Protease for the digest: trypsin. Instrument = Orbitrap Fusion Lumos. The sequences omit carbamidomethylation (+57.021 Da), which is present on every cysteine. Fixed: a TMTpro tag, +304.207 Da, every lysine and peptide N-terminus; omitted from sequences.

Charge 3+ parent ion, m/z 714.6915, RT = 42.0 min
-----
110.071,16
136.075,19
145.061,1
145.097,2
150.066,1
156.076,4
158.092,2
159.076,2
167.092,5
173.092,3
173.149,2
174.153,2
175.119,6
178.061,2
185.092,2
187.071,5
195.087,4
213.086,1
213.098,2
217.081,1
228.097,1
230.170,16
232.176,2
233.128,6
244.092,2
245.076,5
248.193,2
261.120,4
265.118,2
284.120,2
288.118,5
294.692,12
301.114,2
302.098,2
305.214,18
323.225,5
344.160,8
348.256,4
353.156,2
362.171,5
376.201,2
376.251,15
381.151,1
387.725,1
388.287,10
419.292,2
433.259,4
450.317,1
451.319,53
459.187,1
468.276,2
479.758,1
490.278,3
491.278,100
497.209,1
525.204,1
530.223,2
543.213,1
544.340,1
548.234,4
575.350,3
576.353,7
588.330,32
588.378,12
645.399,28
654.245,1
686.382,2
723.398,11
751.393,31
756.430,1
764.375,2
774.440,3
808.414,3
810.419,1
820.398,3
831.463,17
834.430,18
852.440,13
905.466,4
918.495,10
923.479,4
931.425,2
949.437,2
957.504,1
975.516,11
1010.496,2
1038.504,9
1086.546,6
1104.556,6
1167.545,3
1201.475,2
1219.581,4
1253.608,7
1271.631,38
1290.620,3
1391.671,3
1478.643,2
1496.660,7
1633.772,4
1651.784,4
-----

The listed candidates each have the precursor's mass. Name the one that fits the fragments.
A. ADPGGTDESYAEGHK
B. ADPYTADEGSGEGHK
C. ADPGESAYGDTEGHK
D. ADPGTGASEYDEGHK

Option B, ADPYTADEGSGEGHK. Counting the matched b and y ions gives 10 for A, 22 for B, 10 for C and 11 for D.

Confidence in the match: 99%
Labelled peaks: 491.28 [b2] | 451.32 [y1] | 588.33 [b3] | 751.39 [b4] | 645.40 [y3] | 136.08 [immonium Y] | 834.43 [b5-H2O] | 305.21 [intact tag] | 831.46 [y5] | 110.07 [immonium H] | 376.25 [b1] | 852.44 [b5] | 588.38 [y2] | 294.69 [y2^2] | 975.52 [y7] | 723.40 [a4] | 918.50 [y6] | 1038.50 [b7] | 344.16 [PYT-H2O internal] | 1104.56 [y8] | 1086.55 [y8-H2O] | 362.17 [PYT internal] | 187.07 [AD internal] | 167.09 [GH-CO internal] | 288.12 [TAD internal] | 245.08 [DE internal] | 348.26 [a1] | 905.47 [b6-H2O] | 923.48 [b6] | 548.23 [PYTAD internal] | 1651.78 [y13] | 1219.58 [y9] | 195.09 [GH internal] | 1633.77 [y13-H2O] | 1290.62 [y10] | 774.44 [y4] | 173.09 [TA internal] | 1167.55 [b8] | 1391.67 [y11] | 185.09 [DP-CO internal] | 159.08 [AD-CO internal] | 302.10 [DEG internal] | 265.12 [YT internal] | 145.10 [TA-CO internal] | 244.09 [GEG internal] | 213.09 [DP internal] | 387.73 [y4^2] | 756.43 [y4-H2O] | 217.08 [DE-CO internal] | 957.50 [y7-H2O] | 145.06 [GS internal] | 381.15 [GEGH internal]